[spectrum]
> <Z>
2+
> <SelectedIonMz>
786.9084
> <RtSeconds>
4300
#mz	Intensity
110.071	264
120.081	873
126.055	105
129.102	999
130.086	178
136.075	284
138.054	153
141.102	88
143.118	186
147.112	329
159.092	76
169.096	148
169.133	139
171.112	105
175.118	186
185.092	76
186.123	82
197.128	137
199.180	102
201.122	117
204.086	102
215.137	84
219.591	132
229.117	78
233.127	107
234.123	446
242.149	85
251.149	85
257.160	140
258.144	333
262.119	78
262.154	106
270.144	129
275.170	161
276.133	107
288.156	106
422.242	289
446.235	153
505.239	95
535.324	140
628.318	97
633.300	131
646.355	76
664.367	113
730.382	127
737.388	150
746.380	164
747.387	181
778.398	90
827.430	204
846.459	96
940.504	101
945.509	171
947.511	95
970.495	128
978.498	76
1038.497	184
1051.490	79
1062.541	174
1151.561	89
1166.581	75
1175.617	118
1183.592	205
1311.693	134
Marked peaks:
  147.11 y1
  275.17 y2
  422.24 y3
  535.32 y4
  664.37 y5
  827.43 y6
  940.50 y7
  1183.59 y9
  1311.69 y10
  262.12 b2
  505.24 b4
  633.30 b5
  746.38 b6
  1038.50 b8
  1151.56 b9
  129.10 y1-H2O
  130.09 y1-NH3
  257.16 y2-H2O
  258.14 y2-NH3
  646.36 y5-H2O
  1166.58 y9-NH3
  234.12 a2
  778.40 prec-NH3²⁺
  242.15 internal-QI
  276.13 internal-FQ
  120.08 immonium F
  136.08 immonium Y
ID: (cam)-GFKDQIYEIFQK
P(correct): 0.70
Neutral mass: 1571.802 Da

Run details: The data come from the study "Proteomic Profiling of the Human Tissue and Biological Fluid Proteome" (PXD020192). The sample under study is from Homo sapiens. Digest: trypsin. Instrument: Q Exactive HF (fragmentation by HCD).